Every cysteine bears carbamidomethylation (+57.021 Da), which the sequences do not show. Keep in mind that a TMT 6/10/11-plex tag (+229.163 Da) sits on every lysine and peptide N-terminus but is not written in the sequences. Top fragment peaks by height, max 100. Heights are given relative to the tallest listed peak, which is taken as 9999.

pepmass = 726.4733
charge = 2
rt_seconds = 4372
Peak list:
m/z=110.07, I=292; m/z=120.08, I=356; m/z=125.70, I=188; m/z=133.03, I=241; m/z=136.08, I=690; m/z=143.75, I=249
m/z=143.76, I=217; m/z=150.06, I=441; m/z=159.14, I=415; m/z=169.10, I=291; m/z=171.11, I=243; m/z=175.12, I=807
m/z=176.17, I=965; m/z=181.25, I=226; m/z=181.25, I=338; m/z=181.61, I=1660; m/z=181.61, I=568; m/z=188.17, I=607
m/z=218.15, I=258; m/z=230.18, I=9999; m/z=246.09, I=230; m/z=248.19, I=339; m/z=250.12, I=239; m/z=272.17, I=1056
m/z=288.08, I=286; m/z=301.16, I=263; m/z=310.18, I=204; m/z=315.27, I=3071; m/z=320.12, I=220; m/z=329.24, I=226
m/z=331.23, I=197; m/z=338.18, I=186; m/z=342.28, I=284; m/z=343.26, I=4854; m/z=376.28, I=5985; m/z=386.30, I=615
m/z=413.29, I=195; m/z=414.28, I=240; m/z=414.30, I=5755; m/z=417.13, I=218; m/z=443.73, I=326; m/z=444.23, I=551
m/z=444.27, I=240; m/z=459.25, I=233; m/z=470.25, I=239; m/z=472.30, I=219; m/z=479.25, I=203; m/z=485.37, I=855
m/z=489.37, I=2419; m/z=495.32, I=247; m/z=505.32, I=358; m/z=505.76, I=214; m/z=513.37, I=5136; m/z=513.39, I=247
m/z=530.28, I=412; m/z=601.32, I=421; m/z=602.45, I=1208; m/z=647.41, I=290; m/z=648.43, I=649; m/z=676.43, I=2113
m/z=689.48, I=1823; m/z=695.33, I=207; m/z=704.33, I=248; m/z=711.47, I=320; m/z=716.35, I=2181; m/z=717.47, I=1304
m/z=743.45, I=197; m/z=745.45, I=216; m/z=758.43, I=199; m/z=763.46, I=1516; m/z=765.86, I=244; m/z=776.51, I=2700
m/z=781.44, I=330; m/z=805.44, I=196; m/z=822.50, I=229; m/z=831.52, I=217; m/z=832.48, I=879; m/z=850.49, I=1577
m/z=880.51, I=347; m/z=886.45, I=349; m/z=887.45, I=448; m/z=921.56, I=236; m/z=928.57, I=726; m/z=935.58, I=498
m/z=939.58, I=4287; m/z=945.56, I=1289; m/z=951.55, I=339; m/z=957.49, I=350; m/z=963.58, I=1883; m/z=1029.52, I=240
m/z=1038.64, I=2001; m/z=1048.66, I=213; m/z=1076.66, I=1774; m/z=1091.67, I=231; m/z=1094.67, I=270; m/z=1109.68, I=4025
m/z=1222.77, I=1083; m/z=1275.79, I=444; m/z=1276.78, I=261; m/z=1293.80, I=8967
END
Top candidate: IAVYSSLIK
Conf.: 0.99
Modifications: only the fixed ones | Error: +10.7 ppm | Matched intensity: 57% | Bond coverage: 8 of 8 | Species: Escherichia coli | Order taken from the database: none
Ions assigned: {"Y immonium": 136.08, "int. AV": 171.11, "a1": 315.27, "b1": 343.26, "y1": 376.28, "a2": 386.30, "b2": 414.30, "a3": 485.37, "y2": 489.37, "b3": 513.37, "y3": 602.45, "a4": 648.43, "b4": 676.43, "y4": 689.48, "precursor-H2O++": 717.47, "b5-H2O": 745.45, "b5": 763.46, "y5": 776.51, "a6": 822.50, "b6-H2O": 832.48, "b6": 850.49, "y6-H2O": 921.56, "a7": 935.58, "y6": 939.58, "b7-H2O": 945.56, "b7": 963.58, "y7": 1038.64, "a8": 1048.66, "b8": 1076.66, "y8-H2O": 1091.67, "y8": 1109.68}
Looks chimeric with: NDAADLGAAGGM[+15.9949]GGMGGMGGMM/3 at m/z 725.31, with y1 150.06, b2 459.25, b3 530.28, b4 601.32, b5 716.35, b7 886.45, b8 957.49

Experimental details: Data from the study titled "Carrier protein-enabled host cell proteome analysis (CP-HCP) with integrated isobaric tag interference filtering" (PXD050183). The analysed material came from Escherichia coli. The digest was prepared with trypsin. Peptides were fragmented with HCD and the spectra were recorded on Orbitrap Fusion.